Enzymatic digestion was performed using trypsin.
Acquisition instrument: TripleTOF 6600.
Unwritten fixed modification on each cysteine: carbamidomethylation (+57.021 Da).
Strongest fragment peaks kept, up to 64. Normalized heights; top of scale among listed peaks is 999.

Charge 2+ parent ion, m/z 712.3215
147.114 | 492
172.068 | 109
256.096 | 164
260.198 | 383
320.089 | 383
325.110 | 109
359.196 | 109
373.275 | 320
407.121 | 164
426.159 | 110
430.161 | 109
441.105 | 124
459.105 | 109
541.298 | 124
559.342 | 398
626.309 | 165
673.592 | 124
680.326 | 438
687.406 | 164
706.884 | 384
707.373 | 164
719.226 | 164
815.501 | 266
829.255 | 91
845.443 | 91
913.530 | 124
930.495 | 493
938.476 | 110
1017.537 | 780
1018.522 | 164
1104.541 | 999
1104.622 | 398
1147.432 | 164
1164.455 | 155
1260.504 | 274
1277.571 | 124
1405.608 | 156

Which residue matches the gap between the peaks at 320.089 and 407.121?
The match is serine (S): gap 87.032, residue mass 87.032.

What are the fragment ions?
mz,ion
147.11,y1
256.10,b3-64
260.20,y2
320.09,b3
373.28,y3
407.12,b4
430.16,b5-64
559.34,y5
626.31,y11^2
680.33,p-64^2
687.41,y6
719.23,b7-18
930.50,y8
1017.54,y9
1104.54,y10
1147.43,b11-17
1164.46,b11
1260.50,b12-17

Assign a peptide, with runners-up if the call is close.
1. GDM(+15.99)SSDQQGELLK | 0.99

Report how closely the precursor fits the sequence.
Referenced to the computed m/z of 712.3221, the error is -0.9 ppm.

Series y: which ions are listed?
y1, y2, y3, y5, y6, y8, y9, y10 and y11.

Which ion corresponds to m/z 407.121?
The ion observed at m/z 407.121 is b4. It represents the first 4 residues (GDMS), charge 1+.